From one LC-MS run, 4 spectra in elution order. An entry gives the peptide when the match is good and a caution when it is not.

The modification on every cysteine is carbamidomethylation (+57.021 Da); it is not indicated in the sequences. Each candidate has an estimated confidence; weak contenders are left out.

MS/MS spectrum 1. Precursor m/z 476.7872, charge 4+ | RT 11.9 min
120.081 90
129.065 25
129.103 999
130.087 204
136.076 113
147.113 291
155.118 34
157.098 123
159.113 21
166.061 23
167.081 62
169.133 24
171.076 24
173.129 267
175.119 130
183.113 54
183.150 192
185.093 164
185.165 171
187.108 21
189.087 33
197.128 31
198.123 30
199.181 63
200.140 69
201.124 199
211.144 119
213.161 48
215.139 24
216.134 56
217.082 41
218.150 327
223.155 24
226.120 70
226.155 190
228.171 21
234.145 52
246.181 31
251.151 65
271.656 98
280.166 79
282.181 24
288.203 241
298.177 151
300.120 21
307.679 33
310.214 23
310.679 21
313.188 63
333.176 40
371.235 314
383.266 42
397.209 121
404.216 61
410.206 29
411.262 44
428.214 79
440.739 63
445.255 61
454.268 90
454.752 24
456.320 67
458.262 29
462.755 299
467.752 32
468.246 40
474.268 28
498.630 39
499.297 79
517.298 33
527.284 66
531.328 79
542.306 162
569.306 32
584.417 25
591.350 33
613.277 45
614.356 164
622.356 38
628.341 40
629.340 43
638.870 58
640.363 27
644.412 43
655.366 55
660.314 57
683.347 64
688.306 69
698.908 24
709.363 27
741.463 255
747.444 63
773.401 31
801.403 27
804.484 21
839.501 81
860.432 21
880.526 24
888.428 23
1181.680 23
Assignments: [(147.113, "y1 +K"), (218.150, "y2 +A"), (333.176, "y3 +D"), (404.216, "y4 +A"), (517.298, "y5 +I"), (614.356, "y6 +P"), (307.679, "y6^2+"), (839.501, "y8 +PK"), (1181.680, "y11 +DVK"), (591.350, "y11^2+"), (698.908, "y13^2+ +SK"), (747.444, "y14^2+ +P"), (498.630, "y14^3+"), (185.093, "b2 +PS"), (298.177, "b3 +I"), (411.262, "b4 +L"), (129.103, "y1-H2O"), (130.087, "y1-NH3"), (200.140, "y2-H2O"), (201.124, "y2-NH3"), (167.081, "b2-H2O"), (280.166, "b3-H2O"), (157.098, "a2"), (383.266, "a4"), (282.181, "int PIA"), (313.188, "int PSK"), (397.209, "int PIAD"), (428.214, "int PSKD"), (468.246, "int PIADA"), (527.284, "int PSKDV"), (622.356, "int PKPIAD")]
Suggested sequence: PSILPSKDVKPKPIADAK (near certain, 99%)
Explained intensity: 44% | Backbone bonds with an ion: 12 of 17 | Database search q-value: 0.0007 | Residues the ladder does not order: P1-S2, S6-K7, D8-K10, P11-K12

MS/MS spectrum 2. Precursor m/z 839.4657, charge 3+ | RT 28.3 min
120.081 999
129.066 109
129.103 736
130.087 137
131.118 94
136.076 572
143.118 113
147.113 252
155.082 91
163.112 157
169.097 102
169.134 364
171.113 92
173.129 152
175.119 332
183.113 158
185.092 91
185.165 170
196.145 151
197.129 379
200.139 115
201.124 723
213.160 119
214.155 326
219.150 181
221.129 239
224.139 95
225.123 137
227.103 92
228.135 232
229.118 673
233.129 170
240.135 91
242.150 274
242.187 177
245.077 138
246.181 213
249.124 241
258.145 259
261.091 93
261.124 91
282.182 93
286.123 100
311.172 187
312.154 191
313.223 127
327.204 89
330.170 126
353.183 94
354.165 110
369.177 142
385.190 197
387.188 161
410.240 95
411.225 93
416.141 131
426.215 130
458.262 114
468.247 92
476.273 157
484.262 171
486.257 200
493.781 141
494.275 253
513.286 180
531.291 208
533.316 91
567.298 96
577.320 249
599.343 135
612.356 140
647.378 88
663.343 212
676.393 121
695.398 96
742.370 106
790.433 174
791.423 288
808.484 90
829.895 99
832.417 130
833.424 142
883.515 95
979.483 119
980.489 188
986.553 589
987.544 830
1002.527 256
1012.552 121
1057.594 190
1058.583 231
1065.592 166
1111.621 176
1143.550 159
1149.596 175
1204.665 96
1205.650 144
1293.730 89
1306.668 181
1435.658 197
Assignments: [(147.113, "y1 +K"), (246.181, "y2 +V"), (476.273, "y4 +TE"), (577.320, "y5 +T"), (676.393, "y6 +V"), (790.433, "y7 +N"), (986.553, "y9 +PV"), (493.781, "y9^2+"), (1057.594, "y10 +A"), (1204.665, "y11 +F"), (229.118, "b2 +VE"), (330.170, "b3 +T"), (387.188, "b4 +G"), (486.257, "b5 +V"), (599.343, "b6 +L"), (1012.552, "b10"), (1111.621, "b11 +V"), (129.103, "y1-H2O"), (130.087, "y1-NH3"), (458.262, "y4-H2O"), (312.154, "b3-H2O"), (369.177, "b4-H2O"), (468.247, "b5-H2O"), (1293.730, "b13-H2O"), (201.124, "a2"), (240.135, "int TGV-H2O"), (258.145, "int TGV"), (286.123, "int PGM"), (311.172, "int PVN"), (385.190, "int PGMV"), (410.240, "int PVNV"), (484.262, "int PGMVV"), (120.081, "immonium F")]
Suggested sequence: VETGVLKPGMVVTFAPVNVTTEVK selected as M+1 (likely, 75%); or VETGVLKPGMVVTFAPVN[+0.9840]VTTEVK (long shot, 10%)
Either deamidation, or the instrument picked a heavier isotope.

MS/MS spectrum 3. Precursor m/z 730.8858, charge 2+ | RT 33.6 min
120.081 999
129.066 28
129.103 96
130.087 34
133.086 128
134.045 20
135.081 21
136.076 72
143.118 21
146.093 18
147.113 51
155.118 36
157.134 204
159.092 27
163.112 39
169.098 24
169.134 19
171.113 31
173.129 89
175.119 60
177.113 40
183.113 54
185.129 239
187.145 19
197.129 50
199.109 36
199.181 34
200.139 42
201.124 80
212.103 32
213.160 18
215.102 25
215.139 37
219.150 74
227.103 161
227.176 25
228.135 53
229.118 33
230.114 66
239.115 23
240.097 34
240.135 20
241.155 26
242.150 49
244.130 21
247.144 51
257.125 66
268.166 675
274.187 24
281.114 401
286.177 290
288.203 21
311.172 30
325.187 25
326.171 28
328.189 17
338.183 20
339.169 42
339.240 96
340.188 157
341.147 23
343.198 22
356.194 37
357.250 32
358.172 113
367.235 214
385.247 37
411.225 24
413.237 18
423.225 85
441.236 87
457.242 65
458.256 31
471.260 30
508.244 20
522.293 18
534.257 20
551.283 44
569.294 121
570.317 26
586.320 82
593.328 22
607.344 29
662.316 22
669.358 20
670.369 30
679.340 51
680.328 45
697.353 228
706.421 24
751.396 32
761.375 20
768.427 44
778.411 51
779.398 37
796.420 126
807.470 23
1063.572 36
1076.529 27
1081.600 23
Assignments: [(134.045, "y1 +D"), (281.114, "y2 +F"), (508.244, "y4 +QV"), (1076.529, "y9"), (185.129, "b2 +AL"), (286.177, "b3 +T"), (385.247, "b4 +V"), (1081.600, "b10"), (268.166, "b3-H2O"), (367.235, "b4-H2O"), (593.328, "b6-H2O"), (706.421, "b7-H2O"), (807.470, "b8-H2O"), (1063.572, "b10-H2O"), (157.134, "a2"), (357.250, "a4"), (169.134, "int VP-CO"), (173.129, "int TV-CO"), (183.113, "int TV-H2O"), (187.145, "int LT-CO"), (197.129, "int VP"), (199.109, "int PE-CO"), (200.139, "int QV-CO"), (201.124, "int TV"), (212.103, "int TQ-H2O"), (215.139, "int LT"), (219.150, "int VF-CO"), (227.103, "int PE"), (228.135, "int QV"), (230.114, "int TQ"), (247.144, "int VF"), (257.125, "int QQ"), (325.187, "int LTQ-H2O"), (326.171, "int VPE"), (340.188, "int PEL"), (343.198, "int LTQ"), (356.194, "int QQV"), (358.172, "int TQQ"), (441.236, "int PELT"), (457.242, "int TQQV"), (471.260, "int LTQQ"), (569.294, "int PELTQ"), (697.353, "int PELTQQ"), (120.081, "immonium F")]
Suggested sequence: ALTVPELTQQVFD (near certain, 99%)
Explained intensity: 70% | Backbone bonds with an ion: 7 of 12 | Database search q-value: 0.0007 | Specificity: one end was not made by the enzyme | Residues the ladder does not order: A1-L2, P5-Q9

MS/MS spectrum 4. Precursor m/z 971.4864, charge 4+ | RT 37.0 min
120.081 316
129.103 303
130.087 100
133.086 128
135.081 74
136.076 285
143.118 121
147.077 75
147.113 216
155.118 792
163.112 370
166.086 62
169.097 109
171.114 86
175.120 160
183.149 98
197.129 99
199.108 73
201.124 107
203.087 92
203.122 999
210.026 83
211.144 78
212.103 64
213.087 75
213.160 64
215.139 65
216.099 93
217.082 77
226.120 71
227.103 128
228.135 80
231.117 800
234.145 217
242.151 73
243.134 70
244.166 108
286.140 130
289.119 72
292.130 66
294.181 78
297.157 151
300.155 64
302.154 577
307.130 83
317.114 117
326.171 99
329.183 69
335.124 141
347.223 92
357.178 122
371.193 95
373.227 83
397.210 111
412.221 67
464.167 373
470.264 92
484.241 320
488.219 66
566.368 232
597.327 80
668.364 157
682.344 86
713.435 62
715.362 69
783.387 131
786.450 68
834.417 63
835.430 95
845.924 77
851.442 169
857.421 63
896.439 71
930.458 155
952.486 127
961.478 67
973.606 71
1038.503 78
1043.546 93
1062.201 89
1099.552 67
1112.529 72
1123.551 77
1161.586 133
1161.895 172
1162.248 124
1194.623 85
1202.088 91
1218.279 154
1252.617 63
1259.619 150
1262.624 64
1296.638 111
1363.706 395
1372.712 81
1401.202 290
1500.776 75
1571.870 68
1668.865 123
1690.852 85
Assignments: nothing assigned
Suggested sequence: no confident match

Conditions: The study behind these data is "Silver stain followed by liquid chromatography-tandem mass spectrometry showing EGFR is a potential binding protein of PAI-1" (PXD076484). The sample derives from Homo sapiens. Conditions of this sample: strain: Panc-1; material: pancreatic ductal adenocarcinoma cells; treatment: pull-down with bait Flag-PAI-1; extract: anti-Flag immunoprecipitate. Protease used: trypsin. Mass spectrometer Q Exactive Plus, fragmentation HCD.